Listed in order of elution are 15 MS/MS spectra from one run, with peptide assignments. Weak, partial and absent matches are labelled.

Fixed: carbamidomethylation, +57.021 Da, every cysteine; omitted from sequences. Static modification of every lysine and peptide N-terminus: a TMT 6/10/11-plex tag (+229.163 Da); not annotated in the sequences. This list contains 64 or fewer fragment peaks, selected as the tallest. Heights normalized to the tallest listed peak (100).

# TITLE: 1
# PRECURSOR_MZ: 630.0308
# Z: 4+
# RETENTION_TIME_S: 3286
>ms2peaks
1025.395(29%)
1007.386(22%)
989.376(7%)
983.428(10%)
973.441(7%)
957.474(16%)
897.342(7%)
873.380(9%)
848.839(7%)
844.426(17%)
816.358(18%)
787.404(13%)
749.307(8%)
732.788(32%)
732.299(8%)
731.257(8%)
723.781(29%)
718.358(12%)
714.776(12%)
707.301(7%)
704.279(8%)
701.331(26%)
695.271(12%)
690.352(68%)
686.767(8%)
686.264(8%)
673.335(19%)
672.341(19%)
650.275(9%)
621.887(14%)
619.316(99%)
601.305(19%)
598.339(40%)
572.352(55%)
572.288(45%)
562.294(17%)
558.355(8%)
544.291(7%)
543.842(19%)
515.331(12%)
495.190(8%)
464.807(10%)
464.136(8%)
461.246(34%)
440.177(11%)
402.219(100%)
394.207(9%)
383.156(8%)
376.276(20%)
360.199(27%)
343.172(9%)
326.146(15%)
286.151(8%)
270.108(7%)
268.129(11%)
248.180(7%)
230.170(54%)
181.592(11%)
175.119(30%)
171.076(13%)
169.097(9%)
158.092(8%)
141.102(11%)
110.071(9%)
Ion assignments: nothing assigned
Putative IDs: none found

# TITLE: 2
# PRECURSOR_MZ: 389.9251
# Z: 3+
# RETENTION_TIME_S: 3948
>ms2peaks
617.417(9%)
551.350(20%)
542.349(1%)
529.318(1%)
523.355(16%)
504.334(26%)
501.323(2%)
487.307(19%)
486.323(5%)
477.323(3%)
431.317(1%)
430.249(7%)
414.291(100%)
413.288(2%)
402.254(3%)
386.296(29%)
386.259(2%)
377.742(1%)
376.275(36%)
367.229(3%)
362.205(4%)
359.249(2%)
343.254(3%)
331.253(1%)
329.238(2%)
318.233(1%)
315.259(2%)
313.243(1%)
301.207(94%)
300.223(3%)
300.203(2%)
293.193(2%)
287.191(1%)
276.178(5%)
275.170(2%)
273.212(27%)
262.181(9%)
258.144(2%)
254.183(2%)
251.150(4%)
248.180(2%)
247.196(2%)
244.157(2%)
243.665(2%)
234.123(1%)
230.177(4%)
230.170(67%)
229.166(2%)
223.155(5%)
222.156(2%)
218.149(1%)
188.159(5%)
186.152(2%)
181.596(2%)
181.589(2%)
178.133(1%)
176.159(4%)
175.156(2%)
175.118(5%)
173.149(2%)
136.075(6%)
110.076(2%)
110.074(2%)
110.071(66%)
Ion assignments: 414.291 (b2), 301.207 (b1), 230.170 (cleaved tag), 110.071 (immonium H), 376.275 (y1), 386.296 (a2), 273.212 (a1), 504.334 (y3), 551.350 (b3), 487.307 (y3-NH3), 523.355 (a3), 617.417 (y4), 276.178 (b3^2), 223.155 (internal LH-CO), 486.323 (y3-H2O), 251.150 (internal LH), 244.157 (y3-NH3^2), 359.249 (y1-NH3), 377.742 (y5^2)
Putative IDs:
* ALHLGAK 0.65

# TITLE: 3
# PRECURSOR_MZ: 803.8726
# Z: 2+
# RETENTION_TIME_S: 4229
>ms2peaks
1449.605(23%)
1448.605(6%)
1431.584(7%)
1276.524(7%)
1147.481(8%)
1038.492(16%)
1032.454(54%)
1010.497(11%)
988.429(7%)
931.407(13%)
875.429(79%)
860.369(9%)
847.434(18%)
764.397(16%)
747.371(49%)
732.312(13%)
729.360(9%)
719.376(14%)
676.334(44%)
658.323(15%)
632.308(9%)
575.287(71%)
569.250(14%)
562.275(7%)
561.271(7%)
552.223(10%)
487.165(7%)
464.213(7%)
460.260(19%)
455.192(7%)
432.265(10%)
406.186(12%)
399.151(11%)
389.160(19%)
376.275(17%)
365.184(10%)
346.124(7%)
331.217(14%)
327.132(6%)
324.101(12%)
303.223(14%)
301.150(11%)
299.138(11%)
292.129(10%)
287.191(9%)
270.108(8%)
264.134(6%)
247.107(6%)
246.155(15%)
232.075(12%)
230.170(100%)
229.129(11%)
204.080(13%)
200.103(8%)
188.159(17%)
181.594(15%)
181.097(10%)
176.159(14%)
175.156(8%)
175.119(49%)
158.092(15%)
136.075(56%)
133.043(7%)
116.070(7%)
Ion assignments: nothing assigned
Putative IDs: no reliable match

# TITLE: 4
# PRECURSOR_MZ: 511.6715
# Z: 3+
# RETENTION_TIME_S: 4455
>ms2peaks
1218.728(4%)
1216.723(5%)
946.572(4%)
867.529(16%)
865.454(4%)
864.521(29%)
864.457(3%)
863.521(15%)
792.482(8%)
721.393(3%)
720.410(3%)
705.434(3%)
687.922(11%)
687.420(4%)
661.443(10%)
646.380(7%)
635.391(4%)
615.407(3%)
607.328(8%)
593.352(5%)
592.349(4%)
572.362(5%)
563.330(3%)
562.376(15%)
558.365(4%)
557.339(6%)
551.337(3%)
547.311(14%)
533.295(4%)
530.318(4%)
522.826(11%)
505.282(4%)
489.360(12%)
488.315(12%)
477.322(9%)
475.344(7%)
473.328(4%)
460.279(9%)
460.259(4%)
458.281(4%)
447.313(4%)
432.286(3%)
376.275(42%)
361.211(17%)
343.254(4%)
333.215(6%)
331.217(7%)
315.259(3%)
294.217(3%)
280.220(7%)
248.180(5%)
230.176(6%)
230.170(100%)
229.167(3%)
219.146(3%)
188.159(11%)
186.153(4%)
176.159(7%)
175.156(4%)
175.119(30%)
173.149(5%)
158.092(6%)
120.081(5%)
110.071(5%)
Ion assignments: 230.170 (cleaved tag), 376.275 (y1), 489.360 (y2), 522.826 (b5^2), 687.420 (y4-H2O), 946.572 (y6), 294.217 (b1^2), 705.434 (y4)
Putative IDs:
* KLQTDIK 0.25
* KQISELK 0.25
* KTNEILK 0.05
Different peptides fit this precursor.

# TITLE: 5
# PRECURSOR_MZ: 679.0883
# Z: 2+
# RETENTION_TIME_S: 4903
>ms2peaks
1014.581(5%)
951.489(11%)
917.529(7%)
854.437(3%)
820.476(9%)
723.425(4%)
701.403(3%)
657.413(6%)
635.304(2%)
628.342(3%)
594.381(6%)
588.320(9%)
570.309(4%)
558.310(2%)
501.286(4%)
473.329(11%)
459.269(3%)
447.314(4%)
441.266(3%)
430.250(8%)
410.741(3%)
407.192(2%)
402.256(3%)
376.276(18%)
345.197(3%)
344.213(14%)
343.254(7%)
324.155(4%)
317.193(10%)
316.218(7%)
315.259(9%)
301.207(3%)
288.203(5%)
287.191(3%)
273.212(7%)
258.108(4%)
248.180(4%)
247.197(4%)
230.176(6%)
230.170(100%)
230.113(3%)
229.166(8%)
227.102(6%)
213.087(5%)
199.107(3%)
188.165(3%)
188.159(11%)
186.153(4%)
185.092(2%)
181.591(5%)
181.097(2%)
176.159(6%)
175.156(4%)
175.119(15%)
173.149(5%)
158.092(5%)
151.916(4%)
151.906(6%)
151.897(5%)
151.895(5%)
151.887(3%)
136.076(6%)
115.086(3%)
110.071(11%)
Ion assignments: nothing assigned
Putative IDs: no reliable match

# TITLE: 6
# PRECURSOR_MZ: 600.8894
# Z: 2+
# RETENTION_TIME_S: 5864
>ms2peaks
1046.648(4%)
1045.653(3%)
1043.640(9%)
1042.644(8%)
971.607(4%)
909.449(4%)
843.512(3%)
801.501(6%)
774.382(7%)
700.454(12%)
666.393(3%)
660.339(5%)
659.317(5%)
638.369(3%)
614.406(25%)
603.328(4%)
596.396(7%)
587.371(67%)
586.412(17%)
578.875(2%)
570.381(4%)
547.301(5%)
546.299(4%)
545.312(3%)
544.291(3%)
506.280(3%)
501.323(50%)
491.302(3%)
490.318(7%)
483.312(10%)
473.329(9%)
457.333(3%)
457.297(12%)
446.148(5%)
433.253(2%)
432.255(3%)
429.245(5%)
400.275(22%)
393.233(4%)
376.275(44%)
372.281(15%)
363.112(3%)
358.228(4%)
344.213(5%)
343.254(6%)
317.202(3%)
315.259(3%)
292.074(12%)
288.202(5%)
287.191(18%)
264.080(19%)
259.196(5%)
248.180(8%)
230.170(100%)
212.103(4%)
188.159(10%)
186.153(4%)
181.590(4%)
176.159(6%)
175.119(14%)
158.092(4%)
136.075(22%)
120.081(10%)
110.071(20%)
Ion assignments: 230.170 (cleaved tag), 587.371 (y3), 501.323 (b3), 376.275 (y1), 614.406 (b4), 400.275 (b2), 287.191 (b1), 586.412 (a4), 372.281 (a2), 700.454 (y4), 483.312 (b3-H2O), 473.329 (a3), 490.318 (y2), 596.396 (b4-H2O), 801.501 (y5), 259.196 (a1), 212.103 (internal PN)
Putative IDs:
* GLTLPNK 0.90
Calculated monoisotopic mass: 1199.7644 Da
Bond coverage: 6 of 6
Residues whose order the peaks leave open: none

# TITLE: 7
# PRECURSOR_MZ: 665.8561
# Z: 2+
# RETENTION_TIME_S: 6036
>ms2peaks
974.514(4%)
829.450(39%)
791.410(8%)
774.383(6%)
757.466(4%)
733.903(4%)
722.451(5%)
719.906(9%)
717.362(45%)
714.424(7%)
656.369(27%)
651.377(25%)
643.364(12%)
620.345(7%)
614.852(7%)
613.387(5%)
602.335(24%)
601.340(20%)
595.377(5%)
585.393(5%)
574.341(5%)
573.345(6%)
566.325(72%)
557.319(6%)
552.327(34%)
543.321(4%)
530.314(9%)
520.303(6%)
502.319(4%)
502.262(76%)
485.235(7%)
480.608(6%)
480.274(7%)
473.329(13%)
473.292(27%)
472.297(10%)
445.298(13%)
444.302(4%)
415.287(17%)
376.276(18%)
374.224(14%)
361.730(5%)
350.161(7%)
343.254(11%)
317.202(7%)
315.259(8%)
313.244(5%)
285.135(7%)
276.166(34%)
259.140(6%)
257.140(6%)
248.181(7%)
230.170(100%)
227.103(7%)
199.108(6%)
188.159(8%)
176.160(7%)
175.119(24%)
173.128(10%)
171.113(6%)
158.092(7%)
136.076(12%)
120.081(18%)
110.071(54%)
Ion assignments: 230.170 (cleaved tag), 502.262 (y4), 829.450 (b5), 276.166 (y2), 175.119 (y1), 601.340 (b3), 343.254 (b1), 472.297 (b2), 315.259 (a1), 485.235 (y4-NH3), 158.092 (y1-NH3), 714.424 (b4), 573.345 (a3), 259.140 (y2-NH3), 444.302 (a2)
Putative IDs:
* LEELDPETR 0.90
Calculated monoisotopic mass: 1329.6979 Da
Bond coverage: 7 of 8
Residues whose order the peaks leave open: P6-E7

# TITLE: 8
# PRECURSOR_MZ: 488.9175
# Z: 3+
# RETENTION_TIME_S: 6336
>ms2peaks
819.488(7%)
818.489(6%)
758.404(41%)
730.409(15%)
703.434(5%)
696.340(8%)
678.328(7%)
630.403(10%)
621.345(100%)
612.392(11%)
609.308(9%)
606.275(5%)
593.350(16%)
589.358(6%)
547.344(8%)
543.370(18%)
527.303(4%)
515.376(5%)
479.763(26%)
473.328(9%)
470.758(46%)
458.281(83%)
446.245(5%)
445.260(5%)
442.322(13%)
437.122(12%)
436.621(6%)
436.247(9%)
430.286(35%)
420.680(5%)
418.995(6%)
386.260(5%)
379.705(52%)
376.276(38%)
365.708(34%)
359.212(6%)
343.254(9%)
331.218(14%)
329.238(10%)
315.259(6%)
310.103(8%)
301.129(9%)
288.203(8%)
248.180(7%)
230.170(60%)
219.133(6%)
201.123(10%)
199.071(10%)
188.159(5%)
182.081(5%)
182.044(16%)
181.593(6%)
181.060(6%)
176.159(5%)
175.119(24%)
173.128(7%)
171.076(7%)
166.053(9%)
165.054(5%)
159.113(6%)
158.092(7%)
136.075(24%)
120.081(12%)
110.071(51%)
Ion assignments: nothing assigned
Putative IDs: no peptide assigned

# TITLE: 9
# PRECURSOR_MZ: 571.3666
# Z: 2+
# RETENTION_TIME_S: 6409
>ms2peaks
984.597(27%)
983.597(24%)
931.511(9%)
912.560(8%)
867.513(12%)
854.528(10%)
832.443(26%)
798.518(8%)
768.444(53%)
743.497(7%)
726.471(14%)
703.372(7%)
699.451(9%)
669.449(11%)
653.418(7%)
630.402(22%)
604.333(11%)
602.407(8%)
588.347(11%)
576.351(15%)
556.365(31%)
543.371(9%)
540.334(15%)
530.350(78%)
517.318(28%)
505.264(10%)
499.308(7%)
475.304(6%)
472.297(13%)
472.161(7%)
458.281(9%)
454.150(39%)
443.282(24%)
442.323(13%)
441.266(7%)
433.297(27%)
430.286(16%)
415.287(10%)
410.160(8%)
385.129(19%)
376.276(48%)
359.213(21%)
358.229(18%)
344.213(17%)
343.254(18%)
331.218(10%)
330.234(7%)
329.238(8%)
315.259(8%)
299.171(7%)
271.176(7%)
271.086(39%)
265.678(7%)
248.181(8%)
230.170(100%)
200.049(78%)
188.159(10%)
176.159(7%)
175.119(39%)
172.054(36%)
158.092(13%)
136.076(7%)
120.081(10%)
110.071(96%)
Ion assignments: 230.170 (cleaved tag), 175.119 (y1), 556.365 (b3), 443.282 (b2), 344.213 (b1), 726.471 (b5), 158.092 (y1-NH3), 669.449 (b4), 854.528 (b6), 415.287 (a2), 699.451 (y6), 798.518 (y7), 271.176 (y2-NH3)
Putative IDs:
* NVLLGQLR 0.90
Calculated monoisotopic mass: 1140.7182 Da
Bond coverage: 7 of 7
Residues whose order the peaks leave open: none
Probably mixed in: QM[Oxidation]VIDVLHPGK, charge 3, m/z 571.00; its peaks: 376.276 (y1), 433.297 (y2), 505.264 (b2), 530.350 (y3), 604.333 (b3), 832.443 (b5), 931.511 (b6)

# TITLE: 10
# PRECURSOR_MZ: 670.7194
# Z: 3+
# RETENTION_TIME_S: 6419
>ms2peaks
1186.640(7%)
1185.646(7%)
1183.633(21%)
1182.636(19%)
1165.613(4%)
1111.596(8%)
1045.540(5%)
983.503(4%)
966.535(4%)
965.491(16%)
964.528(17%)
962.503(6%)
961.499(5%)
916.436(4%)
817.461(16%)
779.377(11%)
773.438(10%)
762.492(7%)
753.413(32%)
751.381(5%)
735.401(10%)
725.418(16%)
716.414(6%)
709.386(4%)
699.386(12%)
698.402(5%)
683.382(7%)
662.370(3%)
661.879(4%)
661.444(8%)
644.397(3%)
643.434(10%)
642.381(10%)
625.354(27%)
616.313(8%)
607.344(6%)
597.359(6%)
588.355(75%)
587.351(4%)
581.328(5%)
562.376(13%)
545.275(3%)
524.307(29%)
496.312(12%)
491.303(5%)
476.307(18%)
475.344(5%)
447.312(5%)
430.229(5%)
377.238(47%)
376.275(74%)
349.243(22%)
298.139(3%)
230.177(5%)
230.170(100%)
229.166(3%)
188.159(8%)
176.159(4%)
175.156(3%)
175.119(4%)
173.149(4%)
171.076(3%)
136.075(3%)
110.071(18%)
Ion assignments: 230.170 (cleaved tag), 376.275 (y1), 110.071 (immonium H), 779.377 (b5), 643.434 (y4), 616.313 (b4), 447.312 (y2), 751.381 (a5), 916.436 (b6), 136.075 (immonium Y), 545.275 (b3)
Putative IDs:
* GEEAYHIPLQPVAK 0.70
Probably mixed in: FFTQPDK, charge 2, m/z 670.88; its peaks: 491.303 (y2), 524.307 (b2), 588.355 (y3), 625.354 (b3), 716.414 (y4), 753.413 (b4), 817.461 (y5), 964.528 (y6), 965.491 (b6)

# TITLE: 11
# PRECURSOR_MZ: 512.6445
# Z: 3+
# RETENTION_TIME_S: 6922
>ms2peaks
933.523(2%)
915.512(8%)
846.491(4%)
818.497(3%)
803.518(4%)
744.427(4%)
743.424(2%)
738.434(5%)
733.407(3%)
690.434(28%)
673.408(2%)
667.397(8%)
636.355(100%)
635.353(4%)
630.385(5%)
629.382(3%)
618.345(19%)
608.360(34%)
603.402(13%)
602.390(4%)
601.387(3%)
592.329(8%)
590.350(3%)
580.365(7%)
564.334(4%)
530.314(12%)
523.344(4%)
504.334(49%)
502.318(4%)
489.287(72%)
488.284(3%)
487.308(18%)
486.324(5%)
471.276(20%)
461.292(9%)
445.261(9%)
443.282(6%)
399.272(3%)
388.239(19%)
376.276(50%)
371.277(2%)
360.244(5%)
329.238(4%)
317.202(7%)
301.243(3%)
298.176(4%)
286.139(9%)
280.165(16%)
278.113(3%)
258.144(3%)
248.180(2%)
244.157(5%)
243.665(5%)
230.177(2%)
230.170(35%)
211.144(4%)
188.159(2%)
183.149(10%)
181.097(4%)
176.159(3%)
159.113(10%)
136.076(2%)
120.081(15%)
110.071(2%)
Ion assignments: 376.276 (y1), 504.334 (y2), 230.170 (cleaved tag), 690.434 (b4), 487.308 (y2-NH3), 603.402 (y3), 286.139 (internal ADV), 915.512 (b7-H2O), 244.157 (y2-NH3^2), 486.324 (y2-H2O), 846.491 (y6), 601.387 (b3-H2O), 818.497 (b6), 136.076 (immonium Y), 933.523 (b7)
Putative IDs:
* LLYAGADVQK 0.75

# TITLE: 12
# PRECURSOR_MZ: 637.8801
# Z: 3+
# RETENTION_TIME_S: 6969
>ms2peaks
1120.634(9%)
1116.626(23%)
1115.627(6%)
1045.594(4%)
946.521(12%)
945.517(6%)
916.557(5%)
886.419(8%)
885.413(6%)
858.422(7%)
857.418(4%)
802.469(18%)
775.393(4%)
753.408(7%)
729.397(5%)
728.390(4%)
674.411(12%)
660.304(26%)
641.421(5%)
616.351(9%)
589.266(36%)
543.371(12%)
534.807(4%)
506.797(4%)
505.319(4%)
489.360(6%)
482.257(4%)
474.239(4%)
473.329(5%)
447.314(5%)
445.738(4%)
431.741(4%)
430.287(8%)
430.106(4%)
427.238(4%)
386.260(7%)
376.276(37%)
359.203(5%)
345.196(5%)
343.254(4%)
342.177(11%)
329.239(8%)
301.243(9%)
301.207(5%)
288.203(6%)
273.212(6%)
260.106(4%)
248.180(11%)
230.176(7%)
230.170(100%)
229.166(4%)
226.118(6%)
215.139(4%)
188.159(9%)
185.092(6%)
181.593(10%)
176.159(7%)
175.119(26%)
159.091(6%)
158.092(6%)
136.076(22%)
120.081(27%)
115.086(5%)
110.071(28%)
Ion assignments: nothing assigned
Putative IDs: none found
A peptide near this m/z would explain some peaks: VTLMQLPSR, charge 2, m/z 637.38; its peaks: 175.119 (y1), 359.203 (y3), 430.287 (b2), 543.371 (b3), 674.411 (b4), 802.469 (b5), 945.517 (y8)

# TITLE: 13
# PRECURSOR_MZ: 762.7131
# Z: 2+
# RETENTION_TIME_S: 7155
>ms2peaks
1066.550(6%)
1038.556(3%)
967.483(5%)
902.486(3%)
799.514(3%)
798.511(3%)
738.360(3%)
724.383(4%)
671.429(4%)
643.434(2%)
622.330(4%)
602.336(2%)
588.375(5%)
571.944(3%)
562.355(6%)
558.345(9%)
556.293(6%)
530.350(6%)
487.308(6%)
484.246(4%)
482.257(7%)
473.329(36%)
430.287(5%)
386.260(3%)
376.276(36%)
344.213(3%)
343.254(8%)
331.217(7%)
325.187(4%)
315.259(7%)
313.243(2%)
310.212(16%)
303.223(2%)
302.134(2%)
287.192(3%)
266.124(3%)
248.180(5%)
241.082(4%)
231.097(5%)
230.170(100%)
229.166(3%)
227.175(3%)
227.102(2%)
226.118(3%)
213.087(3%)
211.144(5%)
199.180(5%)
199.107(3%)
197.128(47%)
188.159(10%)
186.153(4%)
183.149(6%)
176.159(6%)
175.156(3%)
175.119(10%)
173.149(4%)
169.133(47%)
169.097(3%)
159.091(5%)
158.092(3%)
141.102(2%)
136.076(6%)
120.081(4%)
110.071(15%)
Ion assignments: nothing assigned
Putative IDs: unidentified

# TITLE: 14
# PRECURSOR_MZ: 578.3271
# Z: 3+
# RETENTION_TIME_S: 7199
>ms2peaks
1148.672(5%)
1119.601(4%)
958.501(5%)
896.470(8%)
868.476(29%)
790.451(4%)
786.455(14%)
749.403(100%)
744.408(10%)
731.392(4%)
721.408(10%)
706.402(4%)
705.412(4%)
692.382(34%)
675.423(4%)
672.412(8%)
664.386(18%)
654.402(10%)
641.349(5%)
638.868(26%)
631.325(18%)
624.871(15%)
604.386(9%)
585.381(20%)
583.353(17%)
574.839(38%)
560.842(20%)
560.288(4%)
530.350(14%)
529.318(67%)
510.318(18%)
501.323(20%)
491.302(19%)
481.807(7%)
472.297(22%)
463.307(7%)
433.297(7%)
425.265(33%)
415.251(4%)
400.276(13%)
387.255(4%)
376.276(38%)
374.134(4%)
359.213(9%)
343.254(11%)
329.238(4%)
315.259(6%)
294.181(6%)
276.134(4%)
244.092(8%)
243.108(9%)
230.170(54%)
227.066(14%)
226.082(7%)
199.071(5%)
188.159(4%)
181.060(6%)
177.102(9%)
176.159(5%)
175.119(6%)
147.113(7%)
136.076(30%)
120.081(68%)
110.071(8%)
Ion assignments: nothing assigned
Putative IDs: not identified

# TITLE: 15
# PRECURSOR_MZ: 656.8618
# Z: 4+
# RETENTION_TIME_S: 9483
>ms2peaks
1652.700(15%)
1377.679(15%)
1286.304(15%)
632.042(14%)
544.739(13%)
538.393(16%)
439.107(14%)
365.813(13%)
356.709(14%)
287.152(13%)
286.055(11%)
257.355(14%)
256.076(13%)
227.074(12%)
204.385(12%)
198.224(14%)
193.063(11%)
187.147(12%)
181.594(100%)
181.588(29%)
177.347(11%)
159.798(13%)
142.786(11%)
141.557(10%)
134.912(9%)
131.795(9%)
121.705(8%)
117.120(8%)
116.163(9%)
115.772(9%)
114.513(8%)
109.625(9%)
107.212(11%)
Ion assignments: nothing assigned
Putative IDs: unassigned

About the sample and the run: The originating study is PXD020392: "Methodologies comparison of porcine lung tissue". Source species: Sus scrofa domesticus. The study compares lung proteomes of control pigs and pigs that breathed hydrogen sulfide, using this as a test case for MS2, SPS-MS3 and real-time-search MS3 acquisition of TMT-labelled peptides. All conditions are pooled in one TMT 11-plex, so each run holds a mix of control and H2S samples and differs only in acquisition method. Digest: trypsin. MS2 spectra: HCD, acquired on Orbitrap Fusion Lumos.